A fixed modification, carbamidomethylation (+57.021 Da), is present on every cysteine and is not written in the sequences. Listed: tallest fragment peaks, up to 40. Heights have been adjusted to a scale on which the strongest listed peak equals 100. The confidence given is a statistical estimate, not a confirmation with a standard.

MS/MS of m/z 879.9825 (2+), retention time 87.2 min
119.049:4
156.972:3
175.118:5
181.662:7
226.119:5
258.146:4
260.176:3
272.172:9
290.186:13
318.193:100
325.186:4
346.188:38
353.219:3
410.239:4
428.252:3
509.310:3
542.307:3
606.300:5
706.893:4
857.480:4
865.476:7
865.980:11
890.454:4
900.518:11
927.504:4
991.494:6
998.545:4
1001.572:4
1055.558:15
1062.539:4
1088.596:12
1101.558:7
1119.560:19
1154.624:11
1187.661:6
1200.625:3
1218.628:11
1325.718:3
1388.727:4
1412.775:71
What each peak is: y1+ = 175.12, b3+ = 258.15, b4-H2O+ = 353.22, b5-H2O+ = 410.24, b5+ = 428.25, y5-CH4SO+ = 542.31, y5+ = 606.30, y8+ = 890.45, y9-CH4SO+ = 927.50, y9+ = 991.49, y10-CH4SO+ = 998.55, y11-CH4SO+ = 1055.56, y10+ = 1062.54, y11-H2O+ = 1101.56, y11+ = 1119.56, y12-CH4SO+ = 1154.62, y12-H2O+ = 1200.63, y12+ = 1218.63, y14+ = 1388.73
Rank 1: GLSIGIVGATGQVGQVM(+15.99)R - secure, 99%
Modified residues: oxidation on M17
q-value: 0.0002
Measured neutral mass: 1757.950 Da

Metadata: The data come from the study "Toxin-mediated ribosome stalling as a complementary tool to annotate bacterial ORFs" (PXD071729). Sample from Mycobacterium tuberculosis H37Rv. Cleaved with trypsin. What were the spectra measured on? Orbitrap Eclipse.